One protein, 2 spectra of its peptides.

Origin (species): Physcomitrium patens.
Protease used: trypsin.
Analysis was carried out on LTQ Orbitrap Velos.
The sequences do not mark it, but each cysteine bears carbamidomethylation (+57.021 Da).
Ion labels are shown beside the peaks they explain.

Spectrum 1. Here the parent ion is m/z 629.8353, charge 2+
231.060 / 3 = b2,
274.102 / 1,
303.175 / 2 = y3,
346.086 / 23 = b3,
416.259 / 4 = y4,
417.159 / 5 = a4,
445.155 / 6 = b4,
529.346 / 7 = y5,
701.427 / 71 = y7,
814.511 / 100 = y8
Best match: DDDVLATLLGAR 0.99

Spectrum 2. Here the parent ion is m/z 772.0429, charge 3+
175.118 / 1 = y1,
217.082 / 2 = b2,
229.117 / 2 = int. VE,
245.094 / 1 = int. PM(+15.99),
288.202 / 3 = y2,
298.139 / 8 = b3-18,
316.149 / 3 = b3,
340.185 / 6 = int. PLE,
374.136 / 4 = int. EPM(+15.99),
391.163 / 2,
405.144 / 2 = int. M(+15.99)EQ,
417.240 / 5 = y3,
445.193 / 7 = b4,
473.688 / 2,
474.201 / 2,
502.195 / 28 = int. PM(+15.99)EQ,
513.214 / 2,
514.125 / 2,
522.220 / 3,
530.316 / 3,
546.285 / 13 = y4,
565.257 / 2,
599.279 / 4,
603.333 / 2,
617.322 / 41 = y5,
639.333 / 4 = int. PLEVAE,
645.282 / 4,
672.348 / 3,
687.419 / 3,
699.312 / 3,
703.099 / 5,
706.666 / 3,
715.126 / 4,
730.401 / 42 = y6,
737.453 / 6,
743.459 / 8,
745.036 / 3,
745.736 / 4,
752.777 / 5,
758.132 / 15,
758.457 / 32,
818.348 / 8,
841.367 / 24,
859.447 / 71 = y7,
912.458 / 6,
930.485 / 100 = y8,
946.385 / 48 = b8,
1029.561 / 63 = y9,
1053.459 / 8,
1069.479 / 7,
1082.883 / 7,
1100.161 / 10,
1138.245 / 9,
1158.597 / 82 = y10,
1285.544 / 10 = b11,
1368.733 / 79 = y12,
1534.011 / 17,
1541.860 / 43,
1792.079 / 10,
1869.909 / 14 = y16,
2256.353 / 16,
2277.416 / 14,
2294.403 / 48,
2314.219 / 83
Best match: DTVEPM(+15.99)EQPLEVAEIAEELR 0.99

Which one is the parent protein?
Uncharacterized protein (LOC112283552, A0A2K1KE70).

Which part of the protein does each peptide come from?
DTVEPMEQPLEVAEIAEELR (389-408), DDDVLATLLGAR (432-443).

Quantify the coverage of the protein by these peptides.
Of 937 residues, they cover 32 (3%).